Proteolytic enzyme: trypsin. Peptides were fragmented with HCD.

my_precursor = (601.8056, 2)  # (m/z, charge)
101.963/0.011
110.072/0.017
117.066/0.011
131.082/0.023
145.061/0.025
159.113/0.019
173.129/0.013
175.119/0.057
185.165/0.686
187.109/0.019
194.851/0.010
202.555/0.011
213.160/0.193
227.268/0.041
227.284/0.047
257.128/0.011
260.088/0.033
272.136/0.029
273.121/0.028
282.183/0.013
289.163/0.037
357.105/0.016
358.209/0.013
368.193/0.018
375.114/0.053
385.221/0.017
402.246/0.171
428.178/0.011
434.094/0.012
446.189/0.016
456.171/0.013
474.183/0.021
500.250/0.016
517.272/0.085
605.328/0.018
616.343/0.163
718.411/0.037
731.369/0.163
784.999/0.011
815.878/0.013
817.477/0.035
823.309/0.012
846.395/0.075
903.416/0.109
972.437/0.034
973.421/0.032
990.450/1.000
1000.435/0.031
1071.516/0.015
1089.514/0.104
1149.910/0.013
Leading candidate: IVSGDDVDLNR (prob. 0.99)
Mods: none | Calculated mass: 1201.5939 Da | Precursor error: +2.3 ppm | Explained intensity: 86% | Bonds covered: 10 of 10 | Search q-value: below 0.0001 | Observed mass: 1201.597 Da | Order not fixed by the main ion series: none
Fragment assignments:
- 117.066: internal SG-CO
- 145.061: internal SG
- 159.113: internal VS-CO
- 175.119: y(1)+
- 185.165: a(2)+
- 187.109: internal VS
- 213.160: b(2)+
- 260.088: internal SGD
- 272.136: y(2)-NH3+
- 282.183: b(3)-H2O+
- 289.163: y(2)+
- 375.114: internal SGDD
- 385.221: y(3)-NH3+
- 402.246: y(3)+
- 500.250: y(4)-NH3+
- 517.272: y(4)+
- 616.343: y(5)+
- 731.369: y(6)+
- 846.395: y(7)+
- 903.416: y(8)+
- 972.437: y(9)-H2O+
- 973.421: y(9)-NH3+
- 990.450: y(9)+
- 1071.516: y(10)-H2O+
- 1089.514: y(10)+
Apparently also in the isolation window: SAGGIVLTGSAAAK [z=2] - b(4)+ 273.121, y(7)+ 605.328, y(8)+ 718.411, y(9)+ 817.477